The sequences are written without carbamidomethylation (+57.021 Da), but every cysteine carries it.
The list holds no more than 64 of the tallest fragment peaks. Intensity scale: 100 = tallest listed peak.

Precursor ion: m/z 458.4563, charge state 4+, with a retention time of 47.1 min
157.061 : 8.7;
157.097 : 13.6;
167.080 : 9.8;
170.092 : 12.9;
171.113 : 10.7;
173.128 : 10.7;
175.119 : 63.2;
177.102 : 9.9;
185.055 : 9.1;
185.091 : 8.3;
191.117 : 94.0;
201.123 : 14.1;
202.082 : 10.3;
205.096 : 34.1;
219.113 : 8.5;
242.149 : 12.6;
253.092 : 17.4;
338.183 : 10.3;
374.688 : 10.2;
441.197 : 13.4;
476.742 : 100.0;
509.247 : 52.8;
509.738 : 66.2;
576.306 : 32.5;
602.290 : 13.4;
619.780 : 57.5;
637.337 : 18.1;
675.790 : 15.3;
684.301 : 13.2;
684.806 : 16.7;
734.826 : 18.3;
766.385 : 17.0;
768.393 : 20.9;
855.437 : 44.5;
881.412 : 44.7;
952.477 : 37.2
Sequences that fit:
1. FGGTTEGYHDEKGNYR (confidence 99%)
Modified residues: none
Formula: C79H111N23O28
Precursor error: -0.4 ppm
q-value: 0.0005
Observed mass: 1829.796 Da
Order not fixed by the main ion series: F1-G2, G3-T4, G7-Y8, G13-N14
Interpreted peaks:
m/z 175.12: y1+
m/z 338.18: y2+
m/z 509.25: y4+
m/z 637.34: y5+
m/z 766.39: y6+
m/z 881.41: y7+
m/z 509.74: y8++
m/z 619.78: y10++
m/z 684.30: y11++
m/z 734.83: y12++
m/z 205.10: b2+
m/z 374.69: y6-H2O++
m/z 675.79: y11-NH3++
m/z 177.10: a2+
m/z 253.09: internal HD
m/z 684.81: y11++ isotope

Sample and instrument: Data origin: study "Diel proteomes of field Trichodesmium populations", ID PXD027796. Field populations of the nitrogen-fixing cyanobacterium Trichodesmium were sampled over a diel cycle in the subtropical Atlantic to follow day-night oscillations of the proteome. Colonies were collected in biological triplicate at several time points, and the study asks how photosynthesis and nitrogen fixation can occur together during the day. Hand-picked colonies rinsed in filtered seawater, collected on 0.2 µm filters and flash frozen; SDS protein extraction, tube-gel trypsin digestion; 4 h C18 nanoLC gradient on a Q Exactive HF, MS1 m/z 380-1280, data-dependent acquisition. Protein digestion was performed with trypsin. Mass spectrometer used: Q Exactive HF.